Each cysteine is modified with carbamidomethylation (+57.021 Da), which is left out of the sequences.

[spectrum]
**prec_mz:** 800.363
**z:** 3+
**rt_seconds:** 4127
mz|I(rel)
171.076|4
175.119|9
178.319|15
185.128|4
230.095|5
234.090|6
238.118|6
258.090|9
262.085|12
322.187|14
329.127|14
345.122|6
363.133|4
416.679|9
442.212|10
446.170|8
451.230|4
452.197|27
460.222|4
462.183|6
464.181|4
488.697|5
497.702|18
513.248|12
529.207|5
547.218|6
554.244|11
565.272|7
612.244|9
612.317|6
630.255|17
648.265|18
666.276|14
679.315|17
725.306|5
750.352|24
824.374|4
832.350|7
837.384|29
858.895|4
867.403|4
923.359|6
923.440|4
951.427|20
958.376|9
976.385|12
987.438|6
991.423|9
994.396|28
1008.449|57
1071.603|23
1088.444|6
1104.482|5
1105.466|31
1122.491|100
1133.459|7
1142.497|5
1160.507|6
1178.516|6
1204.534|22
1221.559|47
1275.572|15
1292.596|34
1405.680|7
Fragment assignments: y1 +R at 175.119; y2 +F at 322.187; y3 +E at 451.230; y4 +N at 565.272; y5 +N at 679.315; y6 +A at 750.352; y7 +S at 837.384; y8 +N at 951.427; y9 +G at 1008.449; y10 +N at 1122.491; y11 +V at 1221.559; y12 +A at 1292.596; y13 +L at 1405.680; y16(2+) +PCA at 867.403; b2 +CT at 262.085; b3 +T at 363.133; b4 +T at 464.181; b6 +TT at 666.276; b8 +PC at 923.359; b9 +A at 994.396; b11 +LA at 1178.516; y9-17 at 991.423; y10-18 at 1104.482; y10-17 at 1105.466; y11-17 at 1204.534; y12-17 at 1275.572; y16-17(2+) at 858.895; b3-18 at 345.122; b4-18 at 446.170; b5-18 at 547.218; b6-18 at 648.265; b9-18 at 976.385; b11-18 at 1160.507; a2 at 234.090; internal AL at 185.128; internal PC-28 at 230.095; internal PC at 258.090; internal PCA at 329.127; internal PCAL at 442.212; internal PCALA at 513.248; internal PCALAV at 612.317
Ranked matches:
  CTTTTTPCALAVNGNSANNEFR (firm, 99%)
Elemental formula: C96H155N31O37S2
Calculated monoisotopic mass: 2398.0642 Da
Share of listed intensity explained: 76%
Bond coverage: 18 of 21
Precursor neutral mass: 2398.067 Da

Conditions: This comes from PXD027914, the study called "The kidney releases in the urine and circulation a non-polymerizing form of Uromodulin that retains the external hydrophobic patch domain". The study asks whether a non-polymerizing form of uromodulin that keeps the external hydrophobic patch (THP+EHP) exists in urine and serum. Uromodulin was immunoprecipitated from human urine (after removing polymerizing THP) or from serum and digested with trypsin or chymotrypsin to map its C terminus by LC-MS/MS with different fragmentation modes. Recorded for this sample: organism: Homo sapiens; method: Orbitrap Fusion Lumos, trypsin digest, EThcD. Peptides were generated by digestion with trypsin. Spectra were acquired by HCD fragmentation.